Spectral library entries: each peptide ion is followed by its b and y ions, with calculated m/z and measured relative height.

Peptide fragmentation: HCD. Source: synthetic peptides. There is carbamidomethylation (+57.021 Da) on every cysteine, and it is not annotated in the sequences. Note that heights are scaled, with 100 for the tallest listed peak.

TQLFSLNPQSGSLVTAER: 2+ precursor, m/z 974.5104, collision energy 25
mz:175.12 ab:3 [y1]
mz:230.11 ab:17 [b2]
mz:304.16 ab:3 [y2]
mz:343.20 ab:20 [b3]
mz:375.20 ab:5 [y3]
mz:476.25 ab:17 [y4]
mz:490.27 ab:9 [b4]
mz:572.80 ab:3 [y11^2+]
mz:575.31 ab:9 [y5]
mz:577.30 ab:6 [b5]
mz:629.82 ab:1 [y12^2+]
mz:688.40 ab:3 [y6]
mz:690.38 ab:9 [b6]
mz:775.43 ab:3 [y7]
mz:803.42 ab:5 [y15^2+]
mz:804.43 ab:16 [b7]
mz:832.45 ab:10 [y8]
mz:859.96 ab:9 [y16^2+]
mz:919.48 ab:9 [y9]
mz:1029.54 ab:1 [b9]
mz:1047.54 ab:3 [y10]
mz:1116.57 ab:2 [b10]
mz:1144.60 ab:100 [y11]
mz:1258.64 ab:39 [y12]
mz:1371.72 ab:9 [y13]
mz:1458.75 ab:17 [y14]
mz:1472.77 ab:3 [b14]
mz:1605.82 ab:7 [y15]
mz:1718.91 ab:3 [y16]

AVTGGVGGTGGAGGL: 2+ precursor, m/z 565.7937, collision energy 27
mz:132.10 ab:100 [y1]
mz:171.11 ab:55 [b2]
mz:189.12 ab:81 [y2]
mz:246.14 ab:52 [y3]
mz:272.16 ab:22 [b3]
mz:317.18 ab:13 [y4]
mz:329.18 ab:4 [b4]
mz:374.20 ab:11 [y5]
mz:386.20 ab:35 [b5]
mz:431.22 ab:22 [y6]
mz:485.27 ab:30 [b6]
mz:532.27 ab:11 [y7]
mz:542.29 ab:8 [b7]
mz:589.29 ab:14 [y8]
mz:599.31 ab:5 [b8]
mz:646.32 ab:53 [y9]
mz:700.36 ab:8 [b9]
mz:745.38 ab:7 [y10]
mz:757.38 ab:6 [b10]
mz:802.41 ab:5 [y11]
mz:814.41 ab:20 [b11]
mz:859.43 ab:13 [y12]
mz:885.44 ab:18 [b12]
mz:942.46 ab:26 [b13]
mz:999.49 ab:25 [b14]